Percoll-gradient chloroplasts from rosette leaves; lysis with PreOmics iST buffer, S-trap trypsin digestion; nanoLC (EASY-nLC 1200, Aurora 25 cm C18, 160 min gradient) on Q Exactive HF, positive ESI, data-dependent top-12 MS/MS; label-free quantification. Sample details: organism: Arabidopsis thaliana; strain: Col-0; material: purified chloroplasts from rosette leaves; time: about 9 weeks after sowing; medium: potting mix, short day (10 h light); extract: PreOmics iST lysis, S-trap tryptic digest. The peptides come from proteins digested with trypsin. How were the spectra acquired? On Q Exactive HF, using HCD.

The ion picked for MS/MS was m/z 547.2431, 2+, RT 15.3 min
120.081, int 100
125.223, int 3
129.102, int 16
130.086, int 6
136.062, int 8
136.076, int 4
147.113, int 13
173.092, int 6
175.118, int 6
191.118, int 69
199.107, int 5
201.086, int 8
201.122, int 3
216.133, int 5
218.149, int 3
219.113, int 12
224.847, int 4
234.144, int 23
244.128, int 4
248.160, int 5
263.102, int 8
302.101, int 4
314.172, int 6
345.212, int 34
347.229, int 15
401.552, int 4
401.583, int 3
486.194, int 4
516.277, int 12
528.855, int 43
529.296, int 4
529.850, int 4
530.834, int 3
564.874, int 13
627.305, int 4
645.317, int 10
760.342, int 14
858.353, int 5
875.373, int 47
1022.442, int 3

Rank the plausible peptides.
  AFDDEGNPTK, 0.99

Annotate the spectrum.
imm F	120.081
y1-H2O	129.102
y1-NH3	130.086
y1	147.113
a2	191.118
int(PT)	199.107
b2	219.113
y2	248.160
int(FD)	263.102
y3	345.212
y5	516.277
y6-H2O	627.305
y6	645.317
y7	760.342
y8-NH3	858.353
y8	875.373
y9	1022.442